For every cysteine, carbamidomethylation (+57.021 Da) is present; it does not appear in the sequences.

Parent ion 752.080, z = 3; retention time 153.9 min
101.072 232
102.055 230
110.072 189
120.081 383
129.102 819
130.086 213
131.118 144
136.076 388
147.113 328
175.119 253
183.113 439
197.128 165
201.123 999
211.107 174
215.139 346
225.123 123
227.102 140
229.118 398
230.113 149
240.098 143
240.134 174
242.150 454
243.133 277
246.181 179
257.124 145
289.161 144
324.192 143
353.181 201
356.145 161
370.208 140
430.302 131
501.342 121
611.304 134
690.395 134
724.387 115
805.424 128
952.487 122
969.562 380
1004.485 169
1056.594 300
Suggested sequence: EVLQQLETQKSPEELAALVK with an M+1 precursor, less likely; EVLQQLETQ(deam)KSPEELAALVK, less likely; EVLQQ(deam)LETQKSPEELAALVK, less likely; EVLQ(deam)QLETQKSPEELAALVK, less likely
From protein: Geranylgeranyl transferase type-2 subunit alpha (RABGGTA, Q92696)
Organism: Homo sapiens
Peaks accounted for (first sequence): immonium Q = 101.072, a1 = 102.055, y1-H2O = 129.102, y1-NH3 = 130.086, y1 = 147.113, a2 = 201.123, b2-H2O = 211.107, b2 = 229.118, y2 = 246.181, b3-H2O = 324.192, int. PEE = 356.145, int. LQQ = 370.208, y4 = 430.302, y5 = 501.342, int. PEELAA = 611.304, y9 = 969.562, y10 = 1056.594

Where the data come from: Source species: Homo sapiens. Sample details: material: primary fibroblasts; treatment: interleukin 1-beta; extract: cytoplasmic fraction; method: Q Exactive, data-dependent, label-free. The digesting enzyme was trypsin. MS2 fragmentation method: HCD.